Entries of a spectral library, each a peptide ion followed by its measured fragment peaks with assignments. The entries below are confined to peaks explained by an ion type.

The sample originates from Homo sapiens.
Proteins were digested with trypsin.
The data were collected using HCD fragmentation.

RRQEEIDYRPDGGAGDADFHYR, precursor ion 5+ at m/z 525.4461
[605.950,100] [b16+++]
[667.971,92] [b18+++]
[464.235,78] [b7++]
[311.658,65] [y4++]
[475.240,46] [y3]
[338.181,44] [y2]
[238.124,33] [y3++]
[120.081,31] [Imm-F]
[486.906,29] [b11+++]
[404.690,24] [y6++]
[622.308,22] [y4]
[566.253,16] [y15+++]
[629.628,14] [b17+++]
[110.071,14] [Imm-H]
[567.608,13] [b15+++]
[737.334,13] [y5]
[521.844,12] [precursor-H2O^5]
[522.245,12] [precursor-NH3^5 isotope]
[522.045,9] [precursor-NH3^5]
[175.119,9] [y1]
[285.134,9] [FH internal]
[369.171,7] [y5++]
[522.441,6] [precursor-NH3^5 2nd isotope]
[808.368,6] [y6]
[285.659,6] [b4++]
[1001.452,6] [b18++]
[350.181,5] [b5++]
[778.359,5] [b13-NH3++]
[615.308,5] [b9-NH3++]
[548.602,5] [b14+++]
[416.212,4] [b9+++]
[583.254,4] [y11++]
[682.326,4] [b5-NH3]
[532.248,4] [DYRP internal]
[980.414,4] [y8]
[899.911,4] [b16-NH3++]
[490.714,3] [y8++]
[729.852,3] [b11++]
[136.075,3] [Imm-Y]
[458.212,3] [y3-NH3]
[187.071,3] [DA internal]
[395.684,3] [y6-H2O++]
[303.145,3] [y4-NH3++]
Confidence: 0.99